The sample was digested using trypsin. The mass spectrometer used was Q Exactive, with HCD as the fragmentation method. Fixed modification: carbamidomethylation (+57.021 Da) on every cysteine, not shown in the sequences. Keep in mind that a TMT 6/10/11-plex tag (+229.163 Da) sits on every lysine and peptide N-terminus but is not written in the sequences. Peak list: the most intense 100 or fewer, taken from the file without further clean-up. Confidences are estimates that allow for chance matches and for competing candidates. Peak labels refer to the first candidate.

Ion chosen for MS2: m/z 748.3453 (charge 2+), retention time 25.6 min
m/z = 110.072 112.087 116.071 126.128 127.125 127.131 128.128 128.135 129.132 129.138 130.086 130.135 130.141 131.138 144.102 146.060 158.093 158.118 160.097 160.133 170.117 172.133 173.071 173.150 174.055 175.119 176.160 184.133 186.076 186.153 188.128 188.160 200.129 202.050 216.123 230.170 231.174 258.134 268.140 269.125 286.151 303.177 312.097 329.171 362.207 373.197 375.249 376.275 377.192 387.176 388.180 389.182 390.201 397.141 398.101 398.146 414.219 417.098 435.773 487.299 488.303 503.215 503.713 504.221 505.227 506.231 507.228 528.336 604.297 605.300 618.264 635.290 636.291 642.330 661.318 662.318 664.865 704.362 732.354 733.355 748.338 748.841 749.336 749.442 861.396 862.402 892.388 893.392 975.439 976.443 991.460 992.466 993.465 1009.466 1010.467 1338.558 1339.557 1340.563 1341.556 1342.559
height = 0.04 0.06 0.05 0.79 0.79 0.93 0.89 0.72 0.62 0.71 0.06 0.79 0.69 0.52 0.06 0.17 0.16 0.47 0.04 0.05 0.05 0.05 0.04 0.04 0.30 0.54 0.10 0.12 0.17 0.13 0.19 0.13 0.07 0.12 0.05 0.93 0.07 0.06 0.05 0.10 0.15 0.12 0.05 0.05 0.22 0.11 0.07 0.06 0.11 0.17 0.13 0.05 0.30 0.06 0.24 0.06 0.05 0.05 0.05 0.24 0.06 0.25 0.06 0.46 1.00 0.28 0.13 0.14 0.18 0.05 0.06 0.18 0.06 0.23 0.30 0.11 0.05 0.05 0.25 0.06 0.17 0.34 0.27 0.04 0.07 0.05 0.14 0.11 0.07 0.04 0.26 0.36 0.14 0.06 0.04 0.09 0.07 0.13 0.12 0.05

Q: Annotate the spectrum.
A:
* 175.119 = y1 +R
* 303.177 = y2 +Q
* 635.290 = y4 +NW[+31.9898]
* 892.388 = y7 +GAE
* 991.460 = y8 +V
* 390.201 = b1 +C
* 505.227 = b2 +D
* 604.297 = b3 +V
* 661.318 = b4 +G
* 732.354 = b5 +A
* 861.396 = b6 +E
* 975.439 = b7 +N
* 158.093 = y1-NH3
* 286.151 = y2-NH3
* 504.221 = y3-NH3
* 618.264 = y4-NH3
* 362.207 = a1
* 704.362 = a5
* 748.338 = prec 2+
* 112.087 = imm R-NH3
* 230.170 = tag ion
* 126.128 = tag reporter
* 127.125 = tag reporter
* 127.131 = tag reporter
* 128.128 = tag reporter
* 128.135 = tag reporter
* 129.132 = tag reporter
* 129.138 = tag reporter
* 130.135 = tag reporter
* 130.141 = tag reporter
* 131.138 = tag reporter
* 231.174 = tag ion isotope
* 506.231 = b2 isotope
* 605.300 = b3 isotope
* 636.291 = y4 isotope
* 662.318 = b4 isotope
* 733.355 = b5 isotope
* 862.402 = b6 isotope
* 893.392 = y7 isotope
* 976.443 = b7 isotope

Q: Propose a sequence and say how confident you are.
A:
* CDVGAENW[+31.9898]QR [high, 90%]

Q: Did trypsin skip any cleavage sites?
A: No missed cleavages.

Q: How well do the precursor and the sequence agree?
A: The calculated m/z is 748.3435, so the error is +2.4 ppm.